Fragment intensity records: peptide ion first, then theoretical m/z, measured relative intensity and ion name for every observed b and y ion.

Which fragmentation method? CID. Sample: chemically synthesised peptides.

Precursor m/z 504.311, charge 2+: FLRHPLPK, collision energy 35
147.113, 1 y1+; 244.166, 40 y2+; 261.160, 1 b2+; 277.664, 1 b4++; 296.184, 1 y5++;
326.190, 1 b5++; 357.250, 1 y3+; 374.235, 2 y6++; 382.732, 6 b6++; 417.261, 4 b3+;
430.777, 1 y7++; 431.258, 5 b7++; 454.302, 6 y4+; 554.320, 8 b4+; 591.361, 2 y5+;
651.373, 1 b5+; 747.462, 2 y6+; 764.457, 100 b6+; 860.547, 1 y7+; 861.509, 1 b7+

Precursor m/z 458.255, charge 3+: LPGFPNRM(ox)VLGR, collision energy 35
173.116, 1 y3++; 175.119, 1 y1+; 211.144, 5 b2+; 222.650, 1 y4++; 232.140, 1 y2+;
268.166, 1 b3+; 296.168, 1 y5++; 345.224, 1 y3+; 374.218, 1 y6++; 391.719, 2 b7++;
415.234, 10 b4+; 431.240, 1 y7++; 444.293, 1 y4+; 465.237, 1 b8++; 479.766, 35 y8++;
514.771, 1 b9++; 553.300, 3 y9++; 571.313, 1 b10++; 581.811, 100 y10++; 591.328, 1 y5+;
599.824, 1 b11++; 626.330, 1 b6+; 630.338, 69 y11++; 747.429, 1 y6+; 782.431, 1 b7+;
1028.535, 1 b9+

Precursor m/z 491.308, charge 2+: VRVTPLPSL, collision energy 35
219.134, 2 y2+; 256.177, 1 b2+; 277.176, 1 b5++; 316.187, 70 y3+; 333.719, 1 b6++;
355.245, 1 b3+; 382.245, 10 b7++; 425.761, 13 b8++; 429.271, 1 y4+; 441.774, 1 y8++;
456.293, 8 b4+; 526.324, 7 y5+; 553.346, 1 b5+; 627.371, 1 y6+; 666.430, 100 b6+;
726.440, 1 y7+; 763.482, 1 b7+; 850.515, 4 b8+; 882.541, 1 y8+